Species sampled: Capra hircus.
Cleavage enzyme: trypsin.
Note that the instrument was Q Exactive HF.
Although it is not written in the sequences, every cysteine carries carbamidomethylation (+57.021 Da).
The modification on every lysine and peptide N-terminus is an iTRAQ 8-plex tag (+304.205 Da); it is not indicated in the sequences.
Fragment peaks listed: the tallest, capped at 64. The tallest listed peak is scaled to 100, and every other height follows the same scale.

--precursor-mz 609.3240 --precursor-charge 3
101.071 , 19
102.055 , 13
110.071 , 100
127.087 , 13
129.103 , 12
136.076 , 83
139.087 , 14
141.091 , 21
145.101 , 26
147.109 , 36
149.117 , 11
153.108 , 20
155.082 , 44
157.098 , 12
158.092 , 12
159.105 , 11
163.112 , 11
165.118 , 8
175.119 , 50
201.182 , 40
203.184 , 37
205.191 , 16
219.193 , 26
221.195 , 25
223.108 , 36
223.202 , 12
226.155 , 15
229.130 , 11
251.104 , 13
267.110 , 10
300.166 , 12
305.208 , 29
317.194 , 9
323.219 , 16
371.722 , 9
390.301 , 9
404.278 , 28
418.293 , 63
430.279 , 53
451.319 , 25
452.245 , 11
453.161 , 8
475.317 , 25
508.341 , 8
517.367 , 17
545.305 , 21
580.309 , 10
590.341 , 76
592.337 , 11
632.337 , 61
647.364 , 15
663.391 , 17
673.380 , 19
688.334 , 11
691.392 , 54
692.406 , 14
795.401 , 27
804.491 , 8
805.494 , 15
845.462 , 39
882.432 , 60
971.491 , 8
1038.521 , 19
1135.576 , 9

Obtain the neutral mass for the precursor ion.
Evaluating 3 × (m/z − 1.00728) gives 1824.950 Da.

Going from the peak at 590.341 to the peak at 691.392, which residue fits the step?
Measured gap 101.051 versus residue mass 101.048: a match to threonine (T).

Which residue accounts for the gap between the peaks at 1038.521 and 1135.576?
A residue mass of 97.053, that of proline (P), matches the observed gap of 97.055.

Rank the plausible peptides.
* LGDTPGVSYSDIAAR: high, 99%

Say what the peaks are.
127.09 [int(PG-CO)] | 129.10 [int(GV-CO)] | 136.08 [imm(Y)] | 155.08 [int(PG)] | 157.10 [int(GV)] | 158.09 [y1-NH3] | 175.12 [y1] | 223.11 [int(SY-CO)] | 229.13 [y2-NH3] | 251.10 [int(SY)] | 300.17 [y3-NH3] | 317.19 [y3] | 390.30 [a1] | 418.29 [b1] | 430.28 [y4] | 453.16 [int(SYSD)] | 475.32 [b2] | 545.31 [y5] | 590.34 [b3] | 632.34 [y6] | 673.38 [b4-H2O] | 691.39 [b4] | 795.40 [y7] | 845.46 [b6] | 882.43 [y8] | 1038.52 [y10] | 1135.58 [y11]

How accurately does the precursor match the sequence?
Error -1.2 ppm vs. calculated m/z 609.3248.

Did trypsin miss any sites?
No missed cleavages.

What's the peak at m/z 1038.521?
m/z 1038.521 is due to y10, that is, the last 10 residues (GVSYSDIAAR), charge 1+.

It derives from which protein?
Vacuolar protein sorting-associated protein 16 homolog (VPS16, A0A8C2P306), residues 561 to 575.